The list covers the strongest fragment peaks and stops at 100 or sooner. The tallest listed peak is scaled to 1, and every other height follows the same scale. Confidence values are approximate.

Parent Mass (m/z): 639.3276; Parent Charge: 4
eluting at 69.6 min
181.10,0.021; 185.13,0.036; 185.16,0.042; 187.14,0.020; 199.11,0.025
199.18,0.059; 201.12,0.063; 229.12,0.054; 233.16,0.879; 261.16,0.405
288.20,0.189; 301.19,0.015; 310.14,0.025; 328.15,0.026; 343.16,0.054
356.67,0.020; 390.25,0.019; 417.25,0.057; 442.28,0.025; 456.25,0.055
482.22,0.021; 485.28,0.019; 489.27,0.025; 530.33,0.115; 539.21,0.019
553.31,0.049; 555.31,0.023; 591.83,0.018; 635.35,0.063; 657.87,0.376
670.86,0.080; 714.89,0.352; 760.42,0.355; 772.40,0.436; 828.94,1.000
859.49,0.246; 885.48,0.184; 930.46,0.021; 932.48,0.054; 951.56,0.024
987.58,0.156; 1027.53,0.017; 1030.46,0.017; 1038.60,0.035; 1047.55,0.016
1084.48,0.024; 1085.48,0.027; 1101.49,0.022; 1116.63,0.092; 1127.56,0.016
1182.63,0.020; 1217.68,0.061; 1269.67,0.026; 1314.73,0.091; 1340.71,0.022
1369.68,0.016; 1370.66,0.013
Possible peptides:
#1 HVMNFTNWAIASGSSTALLYSKR (confidence 0.90)
Theoretical neutral mass: 2553.2798 Da | Precursor error: +0.6 ppm | Matched intensity: 9% | Cleavages seen: 10 of 22 | Source protein: E3 ubiquitin-protein ligase TRIM33 (Trim33, Q99PP7) | Location: 427-449 | Precursor neutral mass: 2553.281 Da
Annotated peaks: 356.67 [b6-H2O(2+)] | 390.25 [y3] | 417.25 [y7-NH3(2+)] | 482.22 [b4] | 485.28 [y14(3+)] | 553.31 [y4] | 591.83 [y11(2+)] | 635.35 [y12(2+)] | 670.86 [y13(2+)] | 951.56 [y8] | 1030.46 [b8] | 1038.60 [y9] | 1084.48 [b9-NH3] | 1085.48 [b9-NH3 iso1] | 1101.49 [b9] | 1182.63 [y11] | 1269.67 [y12] | 1340.71 [y13]
Probable co-eluting peptide: FLIDNPTEKVTEIELR [z=3] - 261.16 [b2] | 288.20 [y2] | 489.27 [b4] | 530.33 [y4] | 760.42 [y6] | 859.49 [y7] | 930.46 [b8] | 987.58 [y8] | 1116.63 [y9] | 1217.68 [y10] | 1314.73 [y11]

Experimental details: Derived from Mus musculus. The sample: material: nuclear extract; extract: GFP-trap immunoprecipitate. The protease used was trypsin. The measurements used Q Exactive HF-X as the mass spectrometer and HCD for fragmentation.